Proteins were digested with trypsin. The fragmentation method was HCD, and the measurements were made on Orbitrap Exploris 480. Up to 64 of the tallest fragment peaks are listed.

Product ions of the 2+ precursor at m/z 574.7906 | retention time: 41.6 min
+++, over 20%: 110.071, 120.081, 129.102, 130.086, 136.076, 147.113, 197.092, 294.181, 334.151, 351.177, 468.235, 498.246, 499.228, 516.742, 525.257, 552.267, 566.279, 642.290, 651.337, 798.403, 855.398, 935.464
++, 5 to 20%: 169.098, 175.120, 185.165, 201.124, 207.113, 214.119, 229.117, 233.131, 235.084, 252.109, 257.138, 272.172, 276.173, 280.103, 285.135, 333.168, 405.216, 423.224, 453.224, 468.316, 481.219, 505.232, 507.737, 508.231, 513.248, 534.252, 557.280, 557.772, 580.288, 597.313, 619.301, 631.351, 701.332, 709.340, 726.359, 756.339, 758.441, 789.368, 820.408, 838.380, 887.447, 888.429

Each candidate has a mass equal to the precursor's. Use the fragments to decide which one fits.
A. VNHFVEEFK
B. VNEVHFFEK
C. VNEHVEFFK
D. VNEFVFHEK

The answer is A. For the b and y ions, the match counts are 15 for A, 7 for B, 7 for C and 5 for D.

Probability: 99%
Ion assignments: 110.071 H immonium | 120.081 F immonium | 129.102 y1-H2O+ | 130.086 y1-NH3+ | 147.113 y1+ | 197.092 b2-NH3+ | 201.124 int. VE-CO | 214.119 b2+ | 229.117 int. VE | 252.109 int. NH | 257.138 int. HF-CO | 276.173 y2-H2O+ | 285.135 int. HF | 294.181 y2+ | 333.168 b3-H2O+ | 334.151 b3-NH3+ | 351.177 b3+ | 405.216 y3-H2O+ | 423.224 y3+ | 468.235 y7++ | 481.219 b4-NH3+ | 498.246 b4+ | 505.232 int. FVEE | 513.248 int. HFVE | 516.742 y8-NH3++ | 525.257 y8++ | 534.252 y4-H2O+ | 552.267 y4+ | 566.279 parent-NH3++ | 580.288 b5-NH3+ | 597.313 b5+ | 651.337 y5+ | 726.359 b6+ | 798.403 y6+ | 838.380 b7-NH3+ | 855.398 b7+ | 935.464 y7+